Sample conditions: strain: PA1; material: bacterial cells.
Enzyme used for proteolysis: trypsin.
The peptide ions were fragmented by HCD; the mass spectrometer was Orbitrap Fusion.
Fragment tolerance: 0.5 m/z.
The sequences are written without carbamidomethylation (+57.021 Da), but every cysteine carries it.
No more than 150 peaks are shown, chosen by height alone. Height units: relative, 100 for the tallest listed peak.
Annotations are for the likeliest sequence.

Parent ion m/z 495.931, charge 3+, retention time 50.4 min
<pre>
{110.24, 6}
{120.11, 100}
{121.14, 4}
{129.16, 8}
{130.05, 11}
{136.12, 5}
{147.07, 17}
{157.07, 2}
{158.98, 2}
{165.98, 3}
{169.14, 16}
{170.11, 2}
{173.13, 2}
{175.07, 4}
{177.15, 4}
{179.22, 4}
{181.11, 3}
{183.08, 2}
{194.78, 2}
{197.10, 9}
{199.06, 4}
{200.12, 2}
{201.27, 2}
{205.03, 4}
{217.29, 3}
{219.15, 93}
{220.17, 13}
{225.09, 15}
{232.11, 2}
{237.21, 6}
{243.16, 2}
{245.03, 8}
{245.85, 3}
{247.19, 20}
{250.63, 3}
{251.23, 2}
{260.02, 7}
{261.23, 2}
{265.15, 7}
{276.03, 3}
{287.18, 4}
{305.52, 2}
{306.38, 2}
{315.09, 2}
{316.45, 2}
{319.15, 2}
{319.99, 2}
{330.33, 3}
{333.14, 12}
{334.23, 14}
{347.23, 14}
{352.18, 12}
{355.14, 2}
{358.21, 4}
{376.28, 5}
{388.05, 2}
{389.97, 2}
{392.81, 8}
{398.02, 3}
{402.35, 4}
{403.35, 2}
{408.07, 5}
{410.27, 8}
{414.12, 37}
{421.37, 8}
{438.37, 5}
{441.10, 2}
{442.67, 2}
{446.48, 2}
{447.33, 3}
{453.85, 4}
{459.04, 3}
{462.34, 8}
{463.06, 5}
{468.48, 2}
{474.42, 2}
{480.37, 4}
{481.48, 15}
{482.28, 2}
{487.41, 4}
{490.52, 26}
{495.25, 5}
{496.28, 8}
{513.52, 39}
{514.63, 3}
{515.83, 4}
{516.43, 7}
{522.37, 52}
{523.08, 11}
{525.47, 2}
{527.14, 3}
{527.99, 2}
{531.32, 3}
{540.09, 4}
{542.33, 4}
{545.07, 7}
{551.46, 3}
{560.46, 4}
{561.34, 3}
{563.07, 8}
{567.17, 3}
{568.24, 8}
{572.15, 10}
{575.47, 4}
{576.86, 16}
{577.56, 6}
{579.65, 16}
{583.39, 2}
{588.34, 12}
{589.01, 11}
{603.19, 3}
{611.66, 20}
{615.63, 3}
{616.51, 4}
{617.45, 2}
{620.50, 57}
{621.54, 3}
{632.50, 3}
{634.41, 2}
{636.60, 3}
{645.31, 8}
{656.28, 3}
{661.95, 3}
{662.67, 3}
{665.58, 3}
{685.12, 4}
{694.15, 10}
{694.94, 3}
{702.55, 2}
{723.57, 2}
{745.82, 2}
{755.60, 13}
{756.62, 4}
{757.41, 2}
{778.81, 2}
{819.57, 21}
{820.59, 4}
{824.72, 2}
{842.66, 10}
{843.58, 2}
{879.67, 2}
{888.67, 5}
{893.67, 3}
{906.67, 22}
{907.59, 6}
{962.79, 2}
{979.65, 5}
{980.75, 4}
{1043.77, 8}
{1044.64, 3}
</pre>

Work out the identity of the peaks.
y(1) at 147.07 | y(3) at 347.23 | y(4) at 462.34 | y(5) at 575.47 | y(7) at 819.57 | y(8) at 906.67 | y(9) 2+ at 522.37 | y(10) 2+ at 572.15 | y(11) 2+ at 620.50 | y(11) 3+ at 414.12 | y(12) 2+ at 694.15 | b(2) at 247.19 | b(6) 2+ at 334.23 | y(1)-H2O at 129.16 | y(1)-NH3 at 130.05 | y(10)-H2O 2+ at 563.07 | a(2) at 219.15 | Imm-F at 120.11 | y(7) isotope at 820.59 | y(8) isotope at 907.59

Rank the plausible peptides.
{"VFPVHSPM(ox)IDSIK": "confident"}